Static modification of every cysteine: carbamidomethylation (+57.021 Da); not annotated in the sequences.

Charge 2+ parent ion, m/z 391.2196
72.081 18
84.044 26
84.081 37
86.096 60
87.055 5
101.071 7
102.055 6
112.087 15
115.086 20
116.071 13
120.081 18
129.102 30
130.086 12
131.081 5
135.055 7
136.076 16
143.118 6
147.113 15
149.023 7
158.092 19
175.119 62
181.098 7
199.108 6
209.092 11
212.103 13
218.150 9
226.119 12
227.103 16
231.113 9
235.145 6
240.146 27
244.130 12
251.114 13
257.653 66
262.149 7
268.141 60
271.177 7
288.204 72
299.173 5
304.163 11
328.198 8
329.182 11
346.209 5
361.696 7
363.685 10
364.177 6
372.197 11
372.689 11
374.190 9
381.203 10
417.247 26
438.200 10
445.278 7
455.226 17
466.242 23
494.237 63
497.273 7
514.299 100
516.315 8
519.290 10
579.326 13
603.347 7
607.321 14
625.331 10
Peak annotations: 175.119 y1 +R, 288.204 y2 +I, 417.247 y3 +E, 494.237 b5, 607.321 b6 +I, 304.163 b6^2, 158.092 y1-NH3, 271.177 y2-NH3, 101.071 a2, 466.242 a5, 579.326 a6, 72.081 immonium V, 84.044 immonium E-H2O, 86.096 immonium L/I, 102.055 immonium E, 112.087 immonium R-NH3
Candidate sequences:
1. GAVHEIR - 65%
Likely co-fragmented peptide: KDPNISAVQAK, charge 3, m/z 390.89; its peaks: 147.113 y1, 218.150 y2, 244.130 b2, 346.209 y3, 445.278 y4, 455.226 b4, 516.315 y5, 603.347 y6

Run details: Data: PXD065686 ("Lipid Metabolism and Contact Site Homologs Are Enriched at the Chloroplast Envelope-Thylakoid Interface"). The sample is from Lathyrus oleraceus. Sample conditions: material: chloroplast membrane fraction; extract: sucrose gradient membrane fraction, in-gel tryptic digest. Protein digestion was performed with trypsin. Acquired on Orbitrap Eclipse.